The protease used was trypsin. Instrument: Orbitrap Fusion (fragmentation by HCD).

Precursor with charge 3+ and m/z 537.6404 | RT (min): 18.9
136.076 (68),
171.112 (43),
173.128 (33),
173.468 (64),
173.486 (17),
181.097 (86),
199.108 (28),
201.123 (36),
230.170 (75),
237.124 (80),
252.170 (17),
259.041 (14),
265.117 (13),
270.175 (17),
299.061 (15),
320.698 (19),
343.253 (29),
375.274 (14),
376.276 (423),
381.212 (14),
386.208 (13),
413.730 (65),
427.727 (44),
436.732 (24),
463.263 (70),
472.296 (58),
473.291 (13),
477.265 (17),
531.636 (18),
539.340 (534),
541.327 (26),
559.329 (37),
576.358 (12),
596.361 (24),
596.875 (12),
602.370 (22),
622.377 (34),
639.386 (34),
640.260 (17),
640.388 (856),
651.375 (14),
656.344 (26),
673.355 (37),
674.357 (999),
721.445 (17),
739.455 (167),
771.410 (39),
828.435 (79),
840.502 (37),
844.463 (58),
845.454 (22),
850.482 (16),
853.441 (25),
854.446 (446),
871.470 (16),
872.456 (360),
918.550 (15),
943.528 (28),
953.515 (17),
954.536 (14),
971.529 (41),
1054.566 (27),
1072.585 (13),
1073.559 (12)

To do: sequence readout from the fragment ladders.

Precursor (3+) at m/z 537.6404: neutral mass 1609.899 Da.

y series, read from the C-terminus, starting from water plus a proton (19.018):
y1 376.276: +357.258 = K(+229.16)
y2 539.340: +163.064 = Y
y3 640.388: +101.048 = T
y4 739.455: +99.067 = V
y5 840.502: +101.047 = T
Taking the last y ion from MH+ leaves 770.40 = a stretch that the mass alone does not identify

b ions in order from the N-terminus, measured from a proton (1.007):
b1 343.253: +342.246 = L/I with the terminal +229.16
b2 472.296: +129.043 = E
b3 559.329: +87.033 = S
b4 674.357: +115.028 = D
b5 771.410: +97.053 = P
b6 872.456: +101.046 = T
b7 971.529: +99.073 = V
MH+ - H2O - last b ion: 621.37 = a stretch that the mass alone does not identify

The peptide matched here is [+229.1629]-LESDPTVTYK[+229.1629]; its mass is calculated as 1609.897 Da. The steps do not tell L from I, so the letters chosen there are not shown by the ladders.

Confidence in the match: 99%
Assigned peaks: 674.357 [b4]; 640.388 [y3]; 539.340 [y2]; 854.446 [b6-H2O]; 376.276 [y1]; 872.456 [b6]; 739.455 [y4]; 181.097 [int(PT-H2O)]; 237.124 [int(TY-CO)]; 230.170 [cleaved tag]; 136.076 [immonium Y]; 844.463 [a6]; 472.296 [b2]; 171.112 [int(PT-CO)]; 971.529 [b7]; 771.410 [b5]; 559.329 [b3]; 840.502 [y5]; 201.123 [int(TV)]; 622.377 [y3-H2O]; 173.128 [int(TV-CO)]; 343.253 [b1]; 199.108 [int(PT)]; 943.528 [a7]; 1054.566 [b8-H2O]; 656.344 [b4-H2O]; 320.698 [y3++]; 531.636 [prec-H2O+++]; 721.445 [y4-H2O]; 953.515 [b7-H2O]; 270.175 [y2++]; 265.117 [int(TY)]